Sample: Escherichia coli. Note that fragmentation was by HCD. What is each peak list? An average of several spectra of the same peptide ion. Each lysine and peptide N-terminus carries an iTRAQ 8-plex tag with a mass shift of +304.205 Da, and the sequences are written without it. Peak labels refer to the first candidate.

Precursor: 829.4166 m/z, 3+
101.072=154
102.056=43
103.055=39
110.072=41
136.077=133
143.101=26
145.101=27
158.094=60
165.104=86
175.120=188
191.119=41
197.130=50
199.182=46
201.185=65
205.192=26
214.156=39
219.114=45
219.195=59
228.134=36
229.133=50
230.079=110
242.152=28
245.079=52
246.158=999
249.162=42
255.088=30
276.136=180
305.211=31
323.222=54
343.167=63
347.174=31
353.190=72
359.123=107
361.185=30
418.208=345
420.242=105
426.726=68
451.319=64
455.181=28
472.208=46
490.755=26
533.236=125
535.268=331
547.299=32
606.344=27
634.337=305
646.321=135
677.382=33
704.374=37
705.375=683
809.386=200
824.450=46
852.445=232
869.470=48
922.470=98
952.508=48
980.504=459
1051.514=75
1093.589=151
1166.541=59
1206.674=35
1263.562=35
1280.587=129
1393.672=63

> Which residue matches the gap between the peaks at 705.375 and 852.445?
Between the peaks lies a gap of 147.070, matching phenylalanine (F), for which the residue mass is 147.068.

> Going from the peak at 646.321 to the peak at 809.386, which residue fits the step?
The step is 163.065; tyrosine (Y) has residue mass 163.063 and matches it.

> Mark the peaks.
y2 246.158, b4 705.375, b6 980.504, y4 418.208, b2 535.268, b3 634.337, b5 852.445, y7 809.386, y1 175.120, int(FQ) 276.136, immonium Q 101.072, b7 1093.589, y6 646.321, immonium Y 136.077, y11 1280.587, y5 533.236, int(ND) 230.079, int(NDE) 359.123, b1 420.242, y8 922.470, y9 1051.514, int(IND) 343.167, y12 1393.672, y1-NH3 158.094, y10 1166.541, int(DE) 245.079, y2-NH3 229.133, a6 952.508, a5 824.450, int(INDE) 472.208, int(AF) 219.114, immonium E 102.056, int(AF-CO) 191.119, int(QI-CO) 214.156, int(IN) 228.134, b8 1206.674, y11-NH3 1263.562, a4 677.382, whole tag 305.211, int(AFQ) 347.174, y3 361.185, int(QI) 242.152, a3 606.344

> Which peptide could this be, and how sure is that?
DDVAFQIINDELYLDGN[Deamidated]AR, 99%